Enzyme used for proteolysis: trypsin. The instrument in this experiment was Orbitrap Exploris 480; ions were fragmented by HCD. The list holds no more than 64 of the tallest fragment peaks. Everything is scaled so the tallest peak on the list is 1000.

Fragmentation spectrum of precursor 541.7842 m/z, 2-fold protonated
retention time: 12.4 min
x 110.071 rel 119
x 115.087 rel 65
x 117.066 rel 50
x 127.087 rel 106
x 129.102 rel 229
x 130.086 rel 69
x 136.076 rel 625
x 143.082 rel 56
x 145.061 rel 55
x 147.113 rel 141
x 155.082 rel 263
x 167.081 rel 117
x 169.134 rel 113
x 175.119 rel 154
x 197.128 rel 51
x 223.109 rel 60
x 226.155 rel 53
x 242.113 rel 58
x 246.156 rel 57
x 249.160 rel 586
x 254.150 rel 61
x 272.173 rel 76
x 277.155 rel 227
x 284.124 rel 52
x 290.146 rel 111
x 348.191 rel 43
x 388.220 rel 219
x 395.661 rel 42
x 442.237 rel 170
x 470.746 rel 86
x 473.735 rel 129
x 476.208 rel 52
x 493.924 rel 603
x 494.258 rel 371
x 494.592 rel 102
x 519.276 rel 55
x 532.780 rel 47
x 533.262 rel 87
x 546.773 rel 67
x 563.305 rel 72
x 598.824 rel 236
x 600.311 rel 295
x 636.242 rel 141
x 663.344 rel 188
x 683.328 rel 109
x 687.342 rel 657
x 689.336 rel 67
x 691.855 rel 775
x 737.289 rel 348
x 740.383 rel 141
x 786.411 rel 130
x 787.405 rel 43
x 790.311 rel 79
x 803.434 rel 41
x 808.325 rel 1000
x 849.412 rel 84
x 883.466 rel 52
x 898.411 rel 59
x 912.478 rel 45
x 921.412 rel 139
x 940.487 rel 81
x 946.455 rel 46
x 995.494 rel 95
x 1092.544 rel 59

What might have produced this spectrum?
AAGPVSGPAEAR
Probability: 0.99
Other contenders: none found

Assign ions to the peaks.
115.087 is a2 | 143.082 is b2 | 175.119 is y1 | 246.156 is y2 | 442.237 is y9^2 | 470.746 is y10^2 | 532.780 is p-H2O^2 | 600.311 is y6 | 687.342 is y7 | 786.411 is y8 | 883.466 is y9 | 940.487 is y10

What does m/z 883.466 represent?
m/z 883.466: y9, the last 9 residues (PVSGPAEAR), charge 1+.